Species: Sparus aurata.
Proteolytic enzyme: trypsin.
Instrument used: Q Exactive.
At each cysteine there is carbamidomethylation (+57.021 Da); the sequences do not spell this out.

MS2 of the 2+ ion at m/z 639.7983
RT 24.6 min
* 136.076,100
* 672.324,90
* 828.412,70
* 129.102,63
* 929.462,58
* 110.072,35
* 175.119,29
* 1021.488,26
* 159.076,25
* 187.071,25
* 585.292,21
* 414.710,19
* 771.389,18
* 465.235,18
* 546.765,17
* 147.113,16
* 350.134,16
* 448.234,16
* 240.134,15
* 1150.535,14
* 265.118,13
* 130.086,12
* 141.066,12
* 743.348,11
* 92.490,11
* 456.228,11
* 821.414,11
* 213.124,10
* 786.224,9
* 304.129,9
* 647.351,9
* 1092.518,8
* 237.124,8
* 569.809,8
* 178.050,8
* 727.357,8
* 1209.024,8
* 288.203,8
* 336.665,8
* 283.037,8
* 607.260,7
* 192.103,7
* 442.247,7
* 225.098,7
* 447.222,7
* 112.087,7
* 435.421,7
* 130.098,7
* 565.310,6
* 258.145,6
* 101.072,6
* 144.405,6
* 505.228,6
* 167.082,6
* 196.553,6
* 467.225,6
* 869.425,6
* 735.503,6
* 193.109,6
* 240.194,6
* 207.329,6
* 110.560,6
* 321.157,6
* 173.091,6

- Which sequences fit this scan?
  GEYTGVSHCLR (0.99)

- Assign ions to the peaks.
  y1 = 175.119, y2 = 288.203, y3 = 448.234, y4 = 585.292, y5 = 672.324, y5++ = 336.665, y6 = 771.389, y7 = 828.412, y7++ = 414.710, y8 = 929.462, y8++ = 465.235, y9 = 1092.518, y9++ = 546.765, b2 = 187.071, b3 = 350.134, y8-H2O++ = 456.228, a2 = 159.076, int. SH = 225.098, int. YT-CO = 237.124, int. TGV-H2O = 240.134, int. TGV = 258.145, int. YT = 265.118, immonium H = 110.072, immonium R-NH3 = 112.087, immonium Y = 136.076